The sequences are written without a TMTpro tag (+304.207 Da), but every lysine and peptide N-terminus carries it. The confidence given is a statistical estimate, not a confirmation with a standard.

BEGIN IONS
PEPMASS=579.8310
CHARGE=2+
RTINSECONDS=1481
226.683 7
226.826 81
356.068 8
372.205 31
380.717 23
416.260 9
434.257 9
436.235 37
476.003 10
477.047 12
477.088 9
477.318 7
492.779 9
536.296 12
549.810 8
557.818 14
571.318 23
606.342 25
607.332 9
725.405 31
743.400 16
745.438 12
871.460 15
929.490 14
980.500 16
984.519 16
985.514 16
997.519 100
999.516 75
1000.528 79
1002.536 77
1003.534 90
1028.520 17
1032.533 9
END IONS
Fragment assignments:
- 416.260: y(3) +QLR
- 725.405: y(6) +TAH
- 434.257: b(1) +E
- 606.342: b(3) +TA
- 743.400: b(4) +H
- 372.205: b(4)++
- 871.460: b(5) +Q
- 436.235: b(5)++
- 492.779: b(6)++ +L
- 536.296: y(4)-NH3
- 607.332: y(5)-NH3
- 571.318: parent-NH3++
Candidate: ETAHQLR
How sure: 90%
Modifications: only the fixed ones | Chemical formula: C43[13C]7H84N14[15N]2O15 | Cleavages seen: 5 of 6 | Neutral mass: 1157.647 Da

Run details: Material from Bdellovibrio bacteriovorus HD100 was analysed. Conditions of this sample: strain: HD100 and K-12 MG1655; material: cell pellet; genotype: wild type; medium: Ca/HEPES buffer. Proteins were digested with trypsin. Mass spectrometer: Orbitrap Fusion Lumos.